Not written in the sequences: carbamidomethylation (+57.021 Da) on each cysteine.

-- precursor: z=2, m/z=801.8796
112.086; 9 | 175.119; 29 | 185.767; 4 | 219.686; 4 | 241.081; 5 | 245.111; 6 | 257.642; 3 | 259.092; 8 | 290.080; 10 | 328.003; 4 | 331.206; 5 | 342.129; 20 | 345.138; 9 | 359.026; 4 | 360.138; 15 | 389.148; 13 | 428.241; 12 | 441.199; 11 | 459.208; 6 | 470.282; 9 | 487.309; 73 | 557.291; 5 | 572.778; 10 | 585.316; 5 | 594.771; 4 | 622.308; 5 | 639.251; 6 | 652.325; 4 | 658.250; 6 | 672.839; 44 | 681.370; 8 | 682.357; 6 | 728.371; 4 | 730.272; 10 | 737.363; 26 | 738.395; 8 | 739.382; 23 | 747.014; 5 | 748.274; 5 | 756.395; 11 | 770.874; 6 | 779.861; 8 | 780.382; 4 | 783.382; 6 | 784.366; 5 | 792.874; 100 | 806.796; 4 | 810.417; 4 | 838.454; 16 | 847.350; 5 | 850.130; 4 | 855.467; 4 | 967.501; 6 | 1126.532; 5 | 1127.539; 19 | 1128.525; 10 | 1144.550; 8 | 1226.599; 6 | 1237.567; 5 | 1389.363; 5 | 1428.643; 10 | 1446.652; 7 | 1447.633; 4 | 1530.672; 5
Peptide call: EETVCEVGPDGVRR, high
Modifications: only the fixed ones; Molecular formula: C64H107N21O25S; Calculated monoisotopic mass: 1601.7468 Da; Error: -1.3 ppm; Intensity explained: 77%; Bond coverage: 8 of 13; Residues the ladder does not order: C5-E6, G8-D10, G11-R13
Peak labels: {"175.119": "y1", "487.309": "y4", "855.467": "y8", "428.241": "y8^2+", "1144.550": "y10", "572.778": "y10^2+", "622.308": "y11^2+", "672.839": "y12^2+", "737.363": "y13^2+", "259.092": "b2", "360.138": "b3", "459.208": "b4", "748.274": "b6", "847.350": "b7", "1428.643": "b13", "470.282": "y4-NH3", "585.316": "y5-NH3", "681.370": "y6-H2O", "682.357": "y6-NH3", "738.395": "y7-H2O", "739.382": "y7-NH3", "838.454": "y8-NH3", "967.501": "y9-NH3", "1126.532": "y10-H2O", "1127.539": "y10-NH3", "1226.599": "y11-NH3", "241.081": "b2-H2O", "342.129": "b3-H2O", "441.199": "b4-H2O", "730.272": "b6-H2O", "792.874": "precursor-H2O^2+", "290.080": "internal-CE", "389.148": "internal-VCE", "112.086": "imm. R-NH3"}

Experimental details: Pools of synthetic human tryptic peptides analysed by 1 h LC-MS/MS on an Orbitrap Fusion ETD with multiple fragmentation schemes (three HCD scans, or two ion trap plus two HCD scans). Sample conditions: run type: standard. MS2 fragmentation method: HCD. No biological sample was used; the peptides were synthesised.